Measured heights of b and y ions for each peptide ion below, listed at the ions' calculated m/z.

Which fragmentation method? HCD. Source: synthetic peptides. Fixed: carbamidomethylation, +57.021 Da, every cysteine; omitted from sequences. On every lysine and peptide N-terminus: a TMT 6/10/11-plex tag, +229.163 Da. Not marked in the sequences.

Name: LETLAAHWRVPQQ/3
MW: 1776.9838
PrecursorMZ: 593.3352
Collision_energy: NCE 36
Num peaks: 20
147.076 450 y(1)
343.254 100 b(1)
372.188 300 y(3)
472.297 200 b(2)
475.751 300 y(7)²⁺
483.285 200 b(7)²⁺
573.345 749 b(3)
576.324 50 b(8)²⁺
627.357 250 y(5)
654.375 599 b(9)²⁺
686.429 649 b(4)
703.909 250 b(10)²⁺
757.466 949 b(5)
813.437 999 y(6)
816.465 400 b(12)²⁺
828.503 799 b(6)
950.495 250 y(7)
965.562 50 b(7)
1021.533 150 y(8)
1092.570 50 y(9)

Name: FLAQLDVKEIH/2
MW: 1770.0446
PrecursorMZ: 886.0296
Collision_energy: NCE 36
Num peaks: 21
156.077 539 y(1)
269.161 110 y(2)
377.239 859 b(1)
398.203 40 y(3)
490.323 589 b(2)
561.360 420 b(3)
687.431 220 b(8)²⁺
689.418 380 b(4)
751.953 999 b(9)²⁺
755.461 210 y(4)
802.502 160 b(5)
808.495 320 b(10)²⁺
854.530 330 y(5)
917.529 569 b(6)
969.557 150 y(6)
1016.598 120 b(7)
1082.641 90 y(7)
1210.699 80 y(8)
1281.736 130 y(9)
1394.820 80 y(10)
1615.982 140 b(10)

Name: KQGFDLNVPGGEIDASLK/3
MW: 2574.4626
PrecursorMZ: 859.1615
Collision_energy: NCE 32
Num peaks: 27
376.276 150 y(1)
489.360 60 y(2)
517.805 300 b(5)²⁺
574.347 80 b(6)²⁺
576.392 110 y(3)
587.428 20 b(1)
608.343 350 y(10)²⁺
631.369 999 b(7)²⁺
647.429 150 y(4)
680.903 659 b(8)²⁺
715.487 10 b(2)
729.429 20 b(9)²⁺
757.940 20 b(10)²⁺
762.456 130 y(5)
786.451 10 b(11)²⁺
850.972 70 b(12)²⁺
875.540 70 y(6)
907.514 10 b(13)²⁺
965.028 20 b(14)²⁺
1004.583 20 y(7)
1034.604 30 b(5)
1061.604 20 y(8)
1118.625 50 y(9)
1215.678 330 y(10)
1261.730 80 b(7)
1314.747 10 y(11)
1360.799 80 b(8)

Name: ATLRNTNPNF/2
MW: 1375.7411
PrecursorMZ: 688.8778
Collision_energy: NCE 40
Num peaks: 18
166.086 180 y(1)
280.129 529 y(2)
301.207 659 b(1)
377.182 999 y(3)
393.245 260 b(5)²⁺
402.255 869 b(2)
443.769 190 b(6)²⁺
491.225 40 y(4)
500.790 749 b(7)²⁺
515.339 749 b(3)
549.317 450 b(8)²⁺
606.338 320 b(9)²⁺
671.440 100 b(4)
785.483 70 b(5)
862.417 50 y(7)
886.531 160 b(6)
1000.574 400 b(7)
1076.548 190 y(9)

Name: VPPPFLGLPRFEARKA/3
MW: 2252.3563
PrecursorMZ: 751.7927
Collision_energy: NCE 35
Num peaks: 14
329.239 759 b(1)
337.729 40 y(4)²⁺
426.291 20 b(2)
447.313 30 y(2)
602.362 30 y(8)²⁺
674.451 80 y(4)
687.414 30 y(10)²⁺
743.956 10 y(11)²⁺
767.465 10 b(5)
790.464 20 b(12)²⁺
866.017 100 y(13)²⁺
914.543 120 y(14)²⁺
950.562 10 y(6)
963.070 999 y(15)²⁺

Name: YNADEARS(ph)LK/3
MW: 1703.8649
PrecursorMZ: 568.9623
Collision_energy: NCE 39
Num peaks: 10
376.276 559 y(1)
442.252 90 y(5)²⁺
489.360 320 y(2)
506.773 60 y(6)²⁺
507.276 290 b(2)
525.264 200 b(7)²⁺
578.314 140 b(3)
693.341 999 b(4)
822.383 390 b(5)
893.420 70 b(6)

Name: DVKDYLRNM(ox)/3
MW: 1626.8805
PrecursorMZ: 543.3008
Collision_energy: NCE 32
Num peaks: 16
166.053 50 y(1)
280.096 50 y(2)
345.197 140 b(1)
401.265 50 b(3)²⁺
444.266 30 b(2)
458.779 999 b(4)²⁺
540.310 470 b(5)²⁺
549.281 20 y(4)
592.818 40 y(7)²⁺
596.853 320 b(6)²⁺
642.353 160 y(8)²⁺
674.903 60 b(7)²⁺
712.345 210 y(5)
731.925 40 b(8)²⁺
827.372 20 y(6)
916.550 10 b(4)

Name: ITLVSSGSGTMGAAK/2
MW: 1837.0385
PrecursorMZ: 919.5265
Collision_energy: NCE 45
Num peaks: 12
343.254 989 b(1)
376.276 619 y(1)
444.302 999 b(2)
447.313 270 y(2)
518.350 80 y(3)
557.386 519 b(3)
575.371 150 y(4)
656.454 200 b(4)
706.412 60 y(5)
743.486 80 b(5)
887.540 30 b(7)
974.572 40 b(8)